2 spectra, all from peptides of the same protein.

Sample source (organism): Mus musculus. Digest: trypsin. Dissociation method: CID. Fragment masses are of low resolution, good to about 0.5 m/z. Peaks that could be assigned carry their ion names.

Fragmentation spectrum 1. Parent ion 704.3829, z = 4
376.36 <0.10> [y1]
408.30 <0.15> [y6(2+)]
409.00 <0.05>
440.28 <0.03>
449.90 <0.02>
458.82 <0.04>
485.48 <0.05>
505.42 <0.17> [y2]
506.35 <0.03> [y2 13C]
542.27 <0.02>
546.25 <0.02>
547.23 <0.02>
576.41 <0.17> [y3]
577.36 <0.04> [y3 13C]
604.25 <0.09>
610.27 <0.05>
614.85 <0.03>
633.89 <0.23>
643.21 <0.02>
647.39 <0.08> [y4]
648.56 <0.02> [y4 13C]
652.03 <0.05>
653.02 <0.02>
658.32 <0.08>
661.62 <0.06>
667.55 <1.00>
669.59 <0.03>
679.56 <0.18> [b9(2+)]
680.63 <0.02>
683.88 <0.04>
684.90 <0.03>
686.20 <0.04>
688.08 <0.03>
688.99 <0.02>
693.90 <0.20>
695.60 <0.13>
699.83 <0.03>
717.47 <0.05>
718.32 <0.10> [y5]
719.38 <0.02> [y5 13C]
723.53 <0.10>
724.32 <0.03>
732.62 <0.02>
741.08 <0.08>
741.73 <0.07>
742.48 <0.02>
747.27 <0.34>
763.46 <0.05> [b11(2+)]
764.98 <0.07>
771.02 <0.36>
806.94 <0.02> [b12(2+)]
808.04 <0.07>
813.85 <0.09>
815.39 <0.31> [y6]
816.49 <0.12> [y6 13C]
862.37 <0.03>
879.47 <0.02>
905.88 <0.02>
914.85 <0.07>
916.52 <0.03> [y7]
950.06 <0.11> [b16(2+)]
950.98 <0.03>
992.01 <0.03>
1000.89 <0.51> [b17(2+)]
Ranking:
- (tmt)-SAPAADK(tmt)EEPASGSAATPAAAEK(tmt): 0.99

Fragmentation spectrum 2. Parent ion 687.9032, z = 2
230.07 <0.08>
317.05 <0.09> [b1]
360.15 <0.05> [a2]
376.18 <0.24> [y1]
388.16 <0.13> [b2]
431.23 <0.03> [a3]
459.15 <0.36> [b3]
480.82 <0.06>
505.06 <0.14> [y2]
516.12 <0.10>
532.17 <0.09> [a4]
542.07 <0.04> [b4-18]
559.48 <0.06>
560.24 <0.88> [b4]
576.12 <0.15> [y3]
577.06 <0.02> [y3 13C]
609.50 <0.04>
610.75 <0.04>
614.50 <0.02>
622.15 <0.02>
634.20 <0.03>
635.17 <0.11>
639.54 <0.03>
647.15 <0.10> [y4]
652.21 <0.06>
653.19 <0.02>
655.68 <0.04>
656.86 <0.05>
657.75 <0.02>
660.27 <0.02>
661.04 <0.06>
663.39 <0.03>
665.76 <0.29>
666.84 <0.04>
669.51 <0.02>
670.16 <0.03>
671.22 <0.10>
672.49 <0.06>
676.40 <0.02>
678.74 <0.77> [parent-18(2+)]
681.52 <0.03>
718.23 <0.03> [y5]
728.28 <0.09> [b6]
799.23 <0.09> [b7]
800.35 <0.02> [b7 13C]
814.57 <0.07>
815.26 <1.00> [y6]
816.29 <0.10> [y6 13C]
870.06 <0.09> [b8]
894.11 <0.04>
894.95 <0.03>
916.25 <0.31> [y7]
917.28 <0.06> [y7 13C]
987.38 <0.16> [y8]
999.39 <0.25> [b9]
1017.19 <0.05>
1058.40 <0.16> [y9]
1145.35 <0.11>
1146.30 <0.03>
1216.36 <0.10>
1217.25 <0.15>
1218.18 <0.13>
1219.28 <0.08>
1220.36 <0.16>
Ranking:
- (tmt)-SAATPAAAEK(tmt): 0.99

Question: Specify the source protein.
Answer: Myristoylated alanine-rich C-kinase substrate (Marcks, P26645).

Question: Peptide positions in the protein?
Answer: SAPAADKEEPASGSAATPAAAEK (63-85), SAATPAAAEK (76-85).

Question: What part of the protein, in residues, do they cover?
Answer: The coverage comes to 23 of 309 residues, or 7%.